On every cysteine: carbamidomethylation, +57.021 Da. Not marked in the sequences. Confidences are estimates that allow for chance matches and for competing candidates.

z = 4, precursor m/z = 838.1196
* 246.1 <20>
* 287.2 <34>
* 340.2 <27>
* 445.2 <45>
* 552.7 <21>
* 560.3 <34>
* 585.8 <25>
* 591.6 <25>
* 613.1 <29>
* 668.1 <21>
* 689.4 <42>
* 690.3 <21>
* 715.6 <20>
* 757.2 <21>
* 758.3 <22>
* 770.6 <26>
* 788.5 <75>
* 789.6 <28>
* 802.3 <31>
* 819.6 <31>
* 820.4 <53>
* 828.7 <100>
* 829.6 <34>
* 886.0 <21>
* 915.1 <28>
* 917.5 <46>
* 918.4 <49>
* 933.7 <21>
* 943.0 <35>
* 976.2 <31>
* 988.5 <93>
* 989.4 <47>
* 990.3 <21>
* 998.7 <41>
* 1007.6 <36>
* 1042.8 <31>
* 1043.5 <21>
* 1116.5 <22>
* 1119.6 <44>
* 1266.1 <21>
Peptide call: QQFHSKPADSDSDDDPLEAFMAEVEDQAAR (fairly high, 90%)
Formula: C140H209N39O55S | Intensity explained: 42% | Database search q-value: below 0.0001 | From protein: ATP-dependent RNA helicase DDX42 (Ddx42, Q810A7)
Assigned peaks:
* 246.1 <20> <y2>
* 287.2 <34> <none>
* 340.2 <27> <none>
* 445.2 <45> <y4>
* 552.7 <21> <none>
* 560.3 <34> <y5>
* 585.8 <25> <none>
* 591.6 <25> <none>
* 613.1 <29> <none>
* 668.1 <21> <none>
* 689.4 <42> <y6>
* 690.3 <21> <y6 13C>
* 715.6 <20> <none>
* 757.2 <21> <none>
* 758.3 <22> <none>
* 770.6 <26> <none>
* 788.5 <75> <y7>
* 789.6 <28> <y7 13C>
* 802.3 <31> <none>
* 819.6 <31> <none>
* 820.4 <53> <none>
* 828.7 <100> <none>
* 829.6 <34> <none>
* 886.0 <21> <b16(2+)>
* 915.1 <28> <none>
* 917.5 <46> <y8>
* 918.4 <49> <none>
* 933.7 <21> <b17-H2O(2+) or b17-NH3(2+)>
* 943.0 <35> <none>
* 976.2 <31> <none>
* 988.5 <93> <y9>
* 989.4 <47> <y9 13C>
* 990.3 <21> <none>
* 998.7 <41> <none>
* 1007.6 <36> <none>
* 1042.8 <31> <b19(2+)>
* 1043.5 <21> <none>
* 1116.5 <22> <b20(2+)>
* 1119.6 <44> <y10>
* 1266.1 <21> <none>

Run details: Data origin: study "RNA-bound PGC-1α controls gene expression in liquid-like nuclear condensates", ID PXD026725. The material is from Mus musculus. The protease here was trypsin. Fragments were measured at unit resolution, so match them within 0.5 m/z.